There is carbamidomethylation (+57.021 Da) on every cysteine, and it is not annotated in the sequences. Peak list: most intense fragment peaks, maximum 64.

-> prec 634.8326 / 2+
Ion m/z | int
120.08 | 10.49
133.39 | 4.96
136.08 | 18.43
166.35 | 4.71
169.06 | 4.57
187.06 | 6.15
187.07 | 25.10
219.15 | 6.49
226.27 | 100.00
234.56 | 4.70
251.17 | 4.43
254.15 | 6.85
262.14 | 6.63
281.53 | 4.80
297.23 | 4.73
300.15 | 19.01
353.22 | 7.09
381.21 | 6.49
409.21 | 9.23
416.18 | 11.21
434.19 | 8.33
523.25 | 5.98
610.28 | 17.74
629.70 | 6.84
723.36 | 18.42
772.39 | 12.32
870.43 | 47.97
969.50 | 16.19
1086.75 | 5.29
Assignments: 870.43 y7, 187.07 b2, 300.15 b3, 723.36 y6, 610.28 y5, 969.50 y8, 120.08 immonium F, 409.21 y3, 262.14 y2, 381.21 b4-H2O, 523.25 y4, 169.06 b2-H2O
ID: EGIVFLSNFDK (99%)
PTMs: none | Monoisotopic mass: 1267.6449 Da | Precursor error: +4.6 ppm | Intensity explained: 46% | Protein match: V-type proton ATPase subunit H (CHLRE_01g027800v5, A8HQ97) | Protein's organism: Chlamydomonas reinhardtii | Observed mass: 1267.651 Da | Residues the ladder does not order: E1-G2, D10-K11

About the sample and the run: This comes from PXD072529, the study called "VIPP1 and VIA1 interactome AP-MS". The study's record names Synechocystis sp. PCC 6803 and Chlamydomonas reinhardtii. Experimental condition: extract: co-immunoprecipitation eluate, in-gel trypsin digest. The protease used was trypsin. The fragments were produced by HCD.